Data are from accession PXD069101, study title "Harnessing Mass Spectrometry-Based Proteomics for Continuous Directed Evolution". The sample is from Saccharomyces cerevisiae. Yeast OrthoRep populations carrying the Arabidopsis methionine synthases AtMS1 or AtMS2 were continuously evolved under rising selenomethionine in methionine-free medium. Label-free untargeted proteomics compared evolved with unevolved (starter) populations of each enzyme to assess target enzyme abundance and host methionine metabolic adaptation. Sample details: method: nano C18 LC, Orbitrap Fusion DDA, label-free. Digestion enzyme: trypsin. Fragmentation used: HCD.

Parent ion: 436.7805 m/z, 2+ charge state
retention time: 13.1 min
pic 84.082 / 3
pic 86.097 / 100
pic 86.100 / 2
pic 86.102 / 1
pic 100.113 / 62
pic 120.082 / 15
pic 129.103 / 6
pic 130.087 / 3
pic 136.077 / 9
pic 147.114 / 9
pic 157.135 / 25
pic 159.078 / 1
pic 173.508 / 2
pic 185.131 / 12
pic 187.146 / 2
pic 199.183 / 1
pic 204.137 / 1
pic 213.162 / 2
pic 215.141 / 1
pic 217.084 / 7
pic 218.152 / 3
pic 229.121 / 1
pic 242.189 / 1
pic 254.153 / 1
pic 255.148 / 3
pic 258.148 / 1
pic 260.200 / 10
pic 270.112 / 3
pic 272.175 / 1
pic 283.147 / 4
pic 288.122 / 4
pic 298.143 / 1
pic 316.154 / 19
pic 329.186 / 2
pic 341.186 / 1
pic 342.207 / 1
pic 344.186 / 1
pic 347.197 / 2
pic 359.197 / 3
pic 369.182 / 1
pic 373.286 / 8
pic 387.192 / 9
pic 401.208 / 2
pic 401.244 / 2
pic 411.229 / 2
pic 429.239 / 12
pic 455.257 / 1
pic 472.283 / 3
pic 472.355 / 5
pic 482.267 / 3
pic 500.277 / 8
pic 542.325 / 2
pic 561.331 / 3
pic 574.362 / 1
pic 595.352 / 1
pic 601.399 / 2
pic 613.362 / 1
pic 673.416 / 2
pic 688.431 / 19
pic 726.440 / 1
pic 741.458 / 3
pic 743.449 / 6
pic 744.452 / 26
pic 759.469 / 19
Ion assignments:
m/z 147.114: y1 +K
m/z 260.200: y2 +L
m/z 373.286: y3 +L
m/z 744.452: y6 +EEL
m/z 258.148: b2 +KE
m/z 387.192: b3 +E
m/z 500.277: b4 +L
m/z 613.362: b5 +L
m/z 129.103: y1-H2O
m/z 130.087: y1-NH3
m/z 242.189: y2-H2O
m/z 369.182: b3-H2O
m/z 482.267: b4-H2O
m/z 595.352: b5-H2O
m/z 359.197: a3
m/z 472.283: a4
m/z 84.082: K-NH3 immonium
m/z 86.097: L/I immonium
Matches:
* KEELLLK (98%)
Modifications: none | Elemental formula: C40H73N9O12 | Calculated mass: 871.5379 Da | Precursor mass error: +9.8 ppm | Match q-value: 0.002 | Protein: Mediator of RNA polymerase II transcription subunit 15 (GAL11, P19659) | Precursor neutral mass: 871.546 Da